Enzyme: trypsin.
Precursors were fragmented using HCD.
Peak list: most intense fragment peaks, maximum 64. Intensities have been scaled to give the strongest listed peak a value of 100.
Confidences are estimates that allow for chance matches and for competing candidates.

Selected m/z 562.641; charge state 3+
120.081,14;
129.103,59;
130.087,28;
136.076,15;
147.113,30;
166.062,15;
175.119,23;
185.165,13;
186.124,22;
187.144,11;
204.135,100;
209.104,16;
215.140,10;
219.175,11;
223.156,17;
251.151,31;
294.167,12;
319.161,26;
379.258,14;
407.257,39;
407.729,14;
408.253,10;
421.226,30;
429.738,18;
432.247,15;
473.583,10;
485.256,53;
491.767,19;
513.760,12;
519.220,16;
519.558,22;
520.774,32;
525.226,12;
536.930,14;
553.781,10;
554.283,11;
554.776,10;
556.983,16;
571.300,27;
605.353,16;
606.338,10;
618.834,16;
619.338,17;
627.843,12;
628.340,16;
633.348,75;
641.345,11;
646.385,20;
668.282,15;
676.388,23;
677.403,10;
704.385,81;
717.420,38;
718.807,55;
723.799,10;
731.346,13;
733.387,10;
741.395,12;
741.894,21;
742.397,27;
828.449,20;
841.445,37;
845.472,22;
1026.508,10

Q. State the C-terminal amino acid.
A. It is lysine (K).

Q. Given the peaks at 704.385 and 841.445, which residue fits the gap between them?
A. The gap comes to 137.060. The residue that fits is histidine (H), residue mass 137.059.

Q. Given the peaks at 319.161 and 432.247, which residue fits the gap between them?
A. That is a gap of 113.086, so it matches leucine or isoleucine (L/I) (residue mass 113.084).

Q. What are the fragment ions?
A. y(1) 147.113, y(2) 204.135, y(3) 319.161, y(4) 432.247, y(6) 646.385, y(7) 717.420, y(8) 845.472, y(9)++ 491.767, b(2) 294.167, b(3) 407.257, b(5) 633.348, b(6) 704.385, b(7) 841.445, b(7)++ 421.226, b(8)++ 485.256, b(9)++ 520.774, b(10)++ 571.300, b(11)++ 627.843, b(13)++ 741.894, y(1)-H2O 129.103, y(1)-NH3 130.087, y(2)-H2O 186.124, y(8)-NH3 828.449, b(11)-H2O++ 618.834, b(13)-NH3++ 733.387, a(3) 379.258, a(5) 605.353, a(6) 676.388, TL-CO internal 187.144, AH internal 209.104, TL internal 215.140, HI-CO internal 223.156, HI internal 251.151, b(11)-H2O++ M+1 619.338, b(11)++ M+1 628.340, b(13)++ M+1 742.397

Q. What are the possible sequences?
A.
1. RHIPEAHQATLLDGK | 99%

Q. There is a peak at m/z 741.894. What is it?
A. What appears at m/z 741.894 is b(13)++, namely the first 13 residues (RHIPEAHQATLLD), charge 2+.

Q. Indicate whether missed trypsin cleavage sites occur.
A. Missed sites: 1, after R1.

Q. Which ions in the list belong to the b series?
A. b2, b3, b5, b6, b7, b8, b9, b10, b11 and b13.